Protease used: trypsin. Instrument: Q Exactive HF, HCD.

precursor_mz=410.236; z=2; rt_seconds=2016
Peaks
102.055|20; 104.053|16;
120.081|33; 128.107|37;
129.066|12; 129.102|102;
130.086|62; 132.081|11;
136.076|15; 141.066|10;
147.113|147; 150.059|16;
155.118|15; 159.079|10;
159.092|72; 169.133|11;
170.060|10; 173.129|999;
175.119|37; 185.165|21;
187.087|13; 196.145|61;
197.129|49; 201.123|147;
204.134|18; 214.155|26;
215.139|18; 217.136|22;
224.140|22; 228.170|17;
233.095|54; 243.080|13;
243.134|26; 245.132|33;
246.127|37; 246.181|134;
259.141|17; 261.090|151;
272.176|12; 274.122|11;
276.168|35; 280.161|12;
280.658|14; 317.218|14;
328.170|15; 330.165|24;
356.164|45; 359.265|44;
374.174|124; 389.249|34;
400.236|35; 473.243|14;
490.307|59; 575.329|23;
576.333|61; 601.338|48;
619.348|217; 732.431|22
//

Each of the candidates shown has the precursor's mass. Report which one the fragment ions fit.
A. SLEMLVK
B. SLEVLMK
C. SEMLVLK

A

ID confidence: high, 99%
Identified fragments: 102.055 [immonium E] | 104.053 [immonium M] | 129.102 [y1-H2O] | 130.086 [y1-NH3] | 147.113 [y1] | 173.129 [a2] | 201.123 [b2] | 215.139 [LE-CO internal] | 217.136 [ML-CO internal] | 228.170 [y2-H2O] | 233.095 [EM-CO internal] | 243.080 [EM-H2O internal] | 243.134 [LE internal] | 245.132 [ML internal] | 246.181 [y2] | 261.090 [EM internal] | 330.165 [b3] | 356.164 [LEM-H2O internal] | 359.265 [y3] | 374.174 [LEM internal] | 473.243 [EMLV internal] | 490.307 [y4] | 601.338 [y5-H2O] | 619.348 [y5] | 732.431 [y6]